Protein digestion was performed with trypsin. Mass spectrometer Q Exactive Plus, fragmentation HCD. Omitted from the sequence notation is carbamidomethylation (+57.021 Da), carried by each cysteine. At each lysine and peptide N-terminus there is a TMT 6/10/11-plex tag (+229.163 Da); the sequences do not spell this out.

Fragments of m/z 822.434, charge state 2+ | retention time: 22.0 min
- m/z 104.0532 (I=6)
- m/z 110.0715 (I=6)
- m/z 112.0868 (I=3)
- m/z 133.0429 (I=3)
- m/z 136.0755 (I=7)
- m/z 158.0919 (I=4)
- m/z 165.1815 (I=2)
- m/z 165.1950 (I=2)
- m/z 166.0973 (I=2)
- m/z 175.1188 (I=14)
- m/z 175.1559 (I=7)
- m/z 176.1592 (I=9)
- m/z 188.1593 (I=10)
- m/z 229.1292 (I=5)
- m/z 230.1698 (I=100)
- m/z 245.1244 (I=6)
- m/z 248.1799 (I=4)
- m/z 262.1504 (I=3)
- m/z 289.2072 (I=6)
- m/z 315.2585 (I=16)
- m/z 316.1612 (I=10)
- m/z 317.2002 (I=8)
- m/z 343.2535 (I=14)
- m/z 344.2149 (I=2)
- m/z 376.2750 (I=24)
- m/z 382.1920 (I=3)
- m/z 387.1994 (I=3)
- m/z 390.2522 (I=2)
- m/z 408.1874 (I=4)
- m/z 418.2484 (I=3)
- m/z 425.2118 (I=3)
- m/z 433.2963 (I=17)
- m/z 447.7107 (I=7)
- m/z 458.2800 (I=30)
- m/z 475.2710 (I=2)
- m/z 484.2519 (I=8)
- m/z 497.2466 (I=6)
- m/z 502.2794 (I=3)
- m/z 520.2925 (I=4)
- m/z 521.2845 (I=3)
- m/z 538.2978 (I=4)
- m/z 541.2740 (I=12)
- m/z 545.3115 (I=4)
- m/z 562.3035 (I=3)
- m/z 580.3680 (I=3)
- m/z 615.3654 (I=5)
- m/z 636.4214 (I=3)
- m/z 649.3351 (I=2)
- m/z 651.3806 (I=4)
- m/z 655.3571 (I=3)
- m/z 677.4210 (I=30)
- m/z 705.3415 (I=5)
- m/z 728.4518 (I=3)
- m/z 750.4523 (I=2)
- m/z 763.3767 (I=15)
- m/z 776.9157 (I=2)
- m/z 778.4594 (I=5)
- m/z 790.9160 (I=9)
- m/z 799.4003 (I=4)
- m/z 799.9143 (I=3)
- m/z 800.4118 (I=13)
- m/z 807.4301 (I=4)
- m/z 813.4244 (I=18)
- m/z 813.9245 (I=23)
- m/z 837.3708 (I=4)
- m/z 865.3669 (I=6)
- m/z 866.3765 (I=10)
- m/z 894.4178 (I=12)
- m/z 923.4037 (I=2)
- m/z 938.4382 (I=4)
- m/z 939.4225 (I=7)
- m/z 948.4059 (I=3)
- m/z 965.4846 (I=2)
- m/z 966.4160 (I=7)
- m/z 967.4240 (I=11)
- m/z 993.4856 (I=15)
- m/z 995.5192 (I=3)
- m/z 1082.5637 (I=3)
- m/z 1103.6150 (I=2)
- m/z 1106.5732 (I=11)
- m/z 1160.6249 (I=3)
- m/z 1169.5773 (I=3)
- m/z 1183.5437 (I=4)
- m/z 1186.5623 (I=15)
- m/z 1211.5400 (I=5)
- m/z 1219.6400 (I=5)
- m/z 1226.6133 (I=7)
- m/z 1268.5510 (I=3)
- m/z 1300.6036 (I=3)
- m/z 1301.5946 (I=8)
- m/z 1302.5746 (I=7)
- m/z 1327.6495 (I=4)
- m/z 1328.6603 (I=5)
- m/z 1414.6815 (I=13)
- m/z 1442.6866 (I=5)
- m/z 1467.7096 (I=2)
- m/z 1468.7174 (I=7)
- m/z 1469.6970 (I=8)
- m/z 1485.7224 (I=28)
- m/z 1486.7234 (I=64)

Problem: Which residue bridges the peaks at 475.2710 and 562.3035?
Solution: The two peaks differ by 87.0325; this matches serine (S), residue mass 87.0320.

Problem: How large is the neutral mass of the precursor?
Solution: 1642.853 Da, i.e. (m/z − 1.00728) × 2.

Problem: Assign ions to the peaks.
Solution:
mz,ion
175.1188,y1 +R
262.1504,y2 +S
425.2118,y3 +Y
538.2978,y4 +L
651.3806,y5 +L
750.4523,y6 +V
1082.5637,y9 +SNM
1226.6133,y11 +GS
1327.6495,y12 +T
317.2002,b1 +S
418.2484,b2 +T
475.2710,b3 +G
562.3035,b4 +S
649.3351,b5 +S
763.3767,b6 +N
894.4178,b7 +M
993.4856,b8 +V
1106.5732,b9 +L
1219.6400,b10 +L
158.0919,y1-NH3
245.1244,y2-NH3
408.1874,y3-NH3
520.2925,y4-H2O
289.2072,a1
390.2522,a2
965.4846,a8
813.4244,precursor-H2O²⁺
813.9245,precursor-NH3²⁺
104.0532,imm(M)
112.0868,imm(R-NH3)
136.0755,imm(Y)
230.1698,cleaved tag
1328.6603,y12 13C

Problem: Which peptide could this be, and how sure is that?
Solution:
  STGSSNMVLLYSR - 0.99